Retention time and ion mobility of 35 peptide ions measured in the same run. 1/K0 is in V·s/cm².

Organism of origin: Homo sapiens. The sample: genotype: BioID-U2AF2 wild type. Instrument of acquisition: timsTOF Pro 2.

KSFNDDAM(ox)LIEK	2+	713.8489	44.1	1.037
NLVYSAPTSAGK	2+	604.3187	42.9	0.931
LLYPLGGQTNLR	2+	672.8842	67.1	0.997
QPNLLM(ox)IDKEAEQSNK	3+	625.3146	53.8	0.905
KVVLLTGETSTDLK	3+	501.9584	53.8	0.856
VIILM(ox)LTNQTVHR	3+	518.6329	62.2	0.841
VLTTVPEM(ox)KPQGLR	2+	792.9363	45.4	1.091
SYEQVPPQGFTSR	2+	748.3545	51.9	1.021
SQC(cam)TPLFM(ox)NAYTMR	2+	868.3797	64.3	1.094
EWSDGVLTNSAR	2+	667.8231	55.8	0.998
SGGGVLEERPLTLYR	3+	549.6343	61.0	0.896
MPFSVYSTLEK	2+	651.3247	69.9	0.961
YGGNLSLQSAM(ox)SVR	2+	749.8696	53.9	1.046
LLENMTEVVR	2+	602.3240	62.7	0.948
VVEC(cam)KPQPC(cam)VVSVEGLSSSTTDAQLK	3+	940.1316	64.1	1.025
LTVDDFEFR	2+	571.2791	72.4	0.903
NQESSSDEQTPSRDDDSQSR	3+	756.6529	25.3	0.894
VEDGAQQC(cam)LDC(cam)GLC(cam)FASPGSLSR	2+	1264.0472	75.2	1.284
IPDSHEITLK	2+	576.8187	43.1	0.931
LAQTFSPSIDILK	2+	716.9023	78.8	1.025
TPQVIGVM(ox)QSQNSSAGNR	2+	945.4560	40.9	1.122
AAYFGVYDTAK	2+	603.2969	57.1	0.988
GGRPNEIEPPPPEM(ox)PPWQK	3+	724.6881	56.5	0.869
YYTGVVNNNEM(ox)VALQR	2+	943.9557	56.9	1.152
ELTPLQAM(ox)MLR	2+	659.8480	66.3	0.985
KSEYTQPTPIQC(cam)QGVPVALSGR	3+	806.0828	60.5	0.956
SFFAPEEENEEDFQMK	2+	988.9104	72.3	1.160
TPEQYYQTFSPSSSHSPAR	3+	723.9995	51.2	0.959
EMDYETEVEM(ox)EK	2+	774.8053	50.1	1.045
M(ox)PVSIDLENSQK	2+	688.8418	50.7	1.004
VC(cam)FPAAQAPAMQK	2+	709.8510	56.4	1.015
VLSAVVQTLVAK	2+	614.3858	71.9	0.951
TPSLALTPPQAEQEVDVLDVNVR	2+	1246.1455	88.8	1.346
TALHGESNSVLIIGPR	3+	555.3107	57.4	0.904
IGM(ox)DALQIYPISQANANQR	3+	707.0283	71.3	0.980